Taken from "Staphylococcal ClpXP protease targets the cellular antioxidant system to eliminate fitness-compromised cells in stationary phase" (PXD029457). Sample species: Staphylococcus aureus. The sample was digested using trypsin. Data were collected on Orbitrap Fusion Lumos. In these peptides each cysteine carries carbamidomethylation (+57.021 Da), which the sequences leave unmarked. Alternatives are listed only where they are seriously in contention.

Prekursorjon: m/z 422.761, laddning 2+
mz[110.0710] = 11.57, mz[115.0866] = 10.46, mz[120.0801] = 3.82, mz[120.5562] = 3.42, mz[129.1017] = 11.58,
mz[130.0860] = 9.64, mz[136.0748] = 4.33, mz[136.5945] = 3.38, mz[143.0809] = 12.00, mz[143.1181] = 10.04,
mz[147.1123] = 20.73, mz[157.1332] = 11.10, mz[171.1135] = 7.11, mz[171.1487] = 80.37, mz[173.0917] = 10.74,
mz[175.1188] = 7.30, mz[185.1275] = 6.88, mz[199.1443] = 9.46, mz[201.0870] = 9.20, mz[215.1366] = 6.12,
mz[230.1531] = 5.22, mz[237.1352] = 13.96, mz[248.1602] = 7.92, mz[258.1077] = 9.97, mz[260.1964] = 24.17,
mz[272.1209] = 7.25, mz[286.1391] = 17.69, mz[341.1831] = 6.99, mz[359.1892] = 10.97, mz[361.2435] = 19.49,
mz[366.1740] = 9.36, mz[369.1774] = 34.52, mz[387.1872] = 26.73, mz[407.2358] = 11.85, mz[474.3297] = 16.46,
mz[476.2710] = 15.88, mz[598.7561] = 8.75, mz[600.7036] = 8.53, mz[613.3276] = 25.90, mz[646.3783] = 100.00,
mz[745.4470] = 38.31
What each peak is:
147.11,y1 +K
260.20,y2 +I
361.24,y3 +T
474.33,y4 +L
646.38,y6 +GD
745.45,y7 +V
199.14,b2 +VV
129.10,y1-H2O
130.09,y1-NH3
171.15,a2
286.14,int. GDL
387.19,int. GDLT
Peptide call: VVGDLTIK - very strong, 99%
PTMs: none; Elemental formula: C38H69N9O12; Monoisotopic mass: 843.5066 Da; Intensity explained: 56%; Neutral mass: 843.507 Da